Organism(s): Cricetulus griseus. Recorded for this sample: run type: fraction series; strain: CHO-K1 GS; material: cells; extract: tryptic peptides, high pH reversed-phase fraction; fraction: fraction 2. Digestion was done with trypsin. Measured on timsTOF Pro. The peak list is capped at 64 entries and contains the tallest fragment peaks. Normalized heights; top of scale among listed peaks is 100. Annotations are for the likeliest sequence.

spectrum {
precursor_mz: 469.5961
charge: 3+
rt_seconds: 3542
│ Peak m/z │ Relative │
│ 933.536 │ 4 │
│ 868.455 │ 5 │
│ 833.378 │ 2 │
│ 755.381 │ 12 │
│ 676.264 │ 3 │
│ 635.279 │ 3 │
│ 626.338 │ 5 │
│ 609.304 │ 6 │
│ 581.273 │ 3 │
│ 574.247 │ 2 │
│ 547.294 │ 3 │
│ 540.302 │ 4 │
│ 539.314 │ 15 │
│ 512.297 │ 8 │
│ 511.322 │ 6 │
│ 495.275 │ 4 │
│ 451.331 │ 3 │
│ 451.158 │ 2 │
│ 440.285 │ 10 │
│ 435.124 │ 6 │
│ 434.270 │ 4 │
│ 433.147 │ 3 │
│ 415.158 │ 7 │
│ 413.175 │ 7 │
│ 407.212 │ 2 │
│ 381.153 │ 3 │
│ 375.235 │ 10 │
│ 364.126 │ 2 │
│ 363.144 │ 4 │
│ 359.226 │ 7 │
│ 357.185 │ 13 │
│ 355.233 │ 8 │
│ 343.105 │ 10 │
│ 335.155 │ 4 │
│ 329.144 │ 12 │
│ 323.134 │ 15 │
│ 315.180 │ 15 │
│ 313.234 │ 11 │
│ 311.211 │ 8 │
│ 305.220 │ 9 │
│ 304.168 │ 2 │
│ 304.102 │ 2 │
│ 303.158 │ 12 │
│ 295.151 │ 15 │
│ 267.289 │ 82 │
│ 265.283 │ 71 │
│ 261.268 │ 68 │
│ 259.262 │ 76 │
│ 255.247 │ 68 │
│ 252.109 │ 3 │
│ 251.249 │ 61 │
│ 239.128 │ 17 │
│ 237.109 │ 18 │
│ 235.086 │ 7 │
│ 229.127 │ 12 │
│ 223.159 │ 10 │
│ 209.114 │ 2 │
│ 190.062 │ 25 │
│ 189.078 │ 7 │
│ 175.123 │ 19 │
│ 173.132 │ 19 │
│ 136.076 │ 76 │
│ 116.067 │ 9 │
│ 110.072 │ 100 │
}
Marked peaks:
375.235 → y3 +SLR
512.297 → y4 +H
626.338 → y5 +N
755.381 → y6 +E
868.455 → y7 +I
539.314 → b2 +[+304.2071]-YA
609.304 → y5-NH3
440.285 → a1
511.322 → a2
363.144 → ENH-H2O internal
381.153 → ENH internal
110.072 → H immonium
136.076 → Y immonium
Suggested sequence: [+304.2071]-YAIENHSLR
Estimated probability: 99%
Molecular formula: C56[13C]7H100N16[15N]2O18 | Calculated monoisotopic mass: 1405.7639 Da | Mass error: +1.9 ppm | Intensity explained: 25%